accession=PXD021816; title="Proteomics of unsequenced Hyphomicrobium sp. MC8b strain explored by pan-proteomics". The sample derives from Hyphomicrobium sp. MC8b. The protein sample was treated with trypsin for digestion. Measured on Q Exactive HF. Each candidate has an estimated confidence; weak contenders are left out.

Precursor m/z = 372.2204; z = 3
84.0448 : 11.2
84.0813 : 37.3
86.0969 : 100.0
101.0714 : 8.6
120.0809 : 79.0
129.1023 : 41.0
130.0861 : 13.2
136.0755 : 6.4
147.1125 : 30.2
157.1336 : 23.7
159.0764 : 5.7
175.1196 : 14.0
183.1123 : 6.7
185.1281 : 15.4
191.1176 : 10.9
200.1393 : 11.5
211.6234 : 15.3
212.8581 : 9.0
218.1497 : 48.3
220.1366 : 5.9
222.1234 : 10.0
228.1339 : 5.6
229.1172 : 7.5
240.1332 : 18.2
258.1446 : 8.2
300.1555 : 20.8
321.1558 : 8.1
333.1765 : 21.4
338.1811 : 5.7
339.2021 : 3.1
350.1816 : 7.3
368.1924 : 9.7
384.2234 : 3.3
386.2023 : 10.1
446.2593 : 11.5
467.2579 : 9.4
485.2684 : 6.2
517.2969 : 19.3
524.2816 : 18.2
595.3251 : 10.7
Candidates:
* EKQVLALDAK | 99%
Modified residues: none | Formula: C49H87N13O16 | Explained intensity: 69% | Protein: Succinate--CoA ligase [ADP-forming] subunit beta (sucC, N0BB48) | Measured neutral mass: 1113.639 Da | Stretches of unproven order: E1-K2
What each peak is: 86.10: L/I immonium, 218.15: y2, 129.10: y1-H2O, 84.08: K-NH3 immonium, 147.11: y1, 157.13: int(LA-CO), 333.18: y3, 300.16: int(ALD), 517.30: y5, 240.13: b2-H2O, 185.13: int(LA), 130.09: y1-NH3, 200.14: y2-H2O, 446.26: y4, 84.04: E-H2O immonium, 386.20: b3, 368.19: b3-H2O, 467.26: b4-H2O, 101.07: Q immonium, 258.14: b2, 229.12: int(LD), 485.27: b4, 228.13: int(QV)